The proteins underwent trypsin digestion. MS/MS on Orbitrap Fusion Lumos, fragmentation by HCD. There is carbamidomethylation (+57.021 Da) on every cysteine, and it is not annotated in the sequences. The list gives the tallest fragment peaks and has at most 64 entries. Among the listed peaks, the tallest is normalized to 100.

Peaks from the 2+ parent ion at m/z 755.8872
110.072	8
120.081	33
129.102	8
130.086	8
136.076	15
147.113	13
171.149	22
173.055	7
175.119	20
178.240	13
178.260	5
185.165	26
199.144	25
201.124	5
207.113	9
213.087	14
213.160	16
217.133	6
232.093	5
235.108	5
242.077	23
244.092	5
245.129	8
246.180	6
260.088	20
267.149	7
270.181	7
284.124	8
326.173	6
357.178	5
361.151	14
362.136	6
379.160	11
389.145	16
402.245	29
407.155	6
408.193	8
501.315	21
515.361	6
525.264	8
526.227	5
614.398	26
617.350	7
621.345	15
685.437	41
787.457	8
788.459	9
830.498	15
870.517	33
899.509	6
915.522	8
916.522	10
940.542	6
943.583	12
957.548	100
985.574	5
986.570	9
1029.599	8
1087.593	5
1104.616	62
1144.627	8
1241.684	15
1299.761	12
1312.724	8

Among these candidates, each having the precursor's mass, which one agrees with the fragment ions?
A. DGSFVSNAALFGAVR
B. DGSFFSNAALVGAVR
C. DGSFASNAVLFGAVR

Candidate B. Matched b and y fragment ions: 6 for A, 11 for B and 6 for C.

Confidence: 0.99
Fragment ions: y10 957.55, y11 1104.62, y7 685.44, y9 870.52, imm F 120.08, y4 402.25, int. LV-CO 185.17, y6 614.40, b3-H2O 242.08, y5 501.32, b3 260.09, y1 175.12, int. LV 213.16, b4-H2O 389.15, a4 379.16, int. SF-CO 207.11, b2 173.06, int. LVG 270.18, b4 407.16, int. SF 235.11, a3 232.09, y11-NH3 1087.59